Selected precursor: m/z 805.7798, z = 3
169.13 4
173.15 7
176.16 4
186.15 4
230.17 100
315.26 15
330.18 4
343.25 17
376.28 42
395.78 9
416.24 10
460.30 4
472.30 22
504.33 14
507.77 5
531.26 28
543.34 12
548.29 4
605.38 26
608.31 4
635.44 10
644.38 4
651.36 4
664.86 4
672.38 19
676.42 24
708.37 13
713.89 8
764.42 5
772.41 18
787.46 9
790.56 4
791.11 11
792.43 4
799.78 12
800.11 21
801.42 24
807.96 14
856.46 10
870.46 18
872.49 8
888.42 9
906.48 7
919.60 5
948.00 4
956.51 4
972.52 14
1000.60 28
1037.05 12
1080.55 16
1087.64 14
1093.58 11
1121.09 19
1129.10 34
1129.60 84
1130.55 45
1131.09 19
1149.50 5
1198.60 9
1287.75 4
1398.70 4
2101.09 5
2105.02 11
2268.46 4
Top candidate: [TMT6plex]-LEAEEGRNSLSPVQATQK[TMT6plex] [near certain, 99%]
Mods: a TMT 6/10/11-plex tag on the N-terminus and a TMT 6/10/11-plex tag on K18
Theoretical neutral mass: 2414.3171 Da
Error: +0.2 ppm
Matched intensity: 55%
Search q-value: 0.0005
Protein: Ladinin-1 (LAD1, O00515)
Organism: Homo sapiens
Order not shown by the fragments: G6-R7, P12-Q14
Annotated peaks: 230.17 -> whole tag, 315.26 -> a1, 343.25 -> b1, 376.28 -> y1, 472.30 -> b2, 504.33 -> y2, 507.77 -> b7++, 543.34 -> b3, 605.38 -> y3, 608.31 -> b9++, 644.38 -> y10++, 664.86 -> b10++, 672.38 -> b4, 676.42 -> y4, 708.37 -> b11++, 787.46 -> y5-NH3, 799.78 -> precursor-H2O+++, 800.11 -> precursor-NH3+++, 801.42 -> b5, 807.96 -> y13++, 870.46 -> b14++, 872.49 -> y14++, 948.00 -> b16-NH3++, 956.51 -> b16++, 972.52 -> y16++, 1000.60 -> y7, 1037.05 -> y17++, 1087.64 -> y8, 1198.60 -> b9-NH3, 1287.75 -> y10, 1398.70 -> b11-NH3

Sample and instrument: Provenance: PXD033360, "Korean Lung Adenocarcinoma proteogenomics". The origin of the sample is Homo sapiens. Recorded for this sample: material: lung tissue; clinical group: never-smoker lung adenocarcinoma without EGFR or ALK alteration; extract: tryptic peptides, high-pH reversed-phase fraction, global proteome; fraction: 10. The protease here was trypsin. Instrument: Q Exactive; fragmentation: HCD.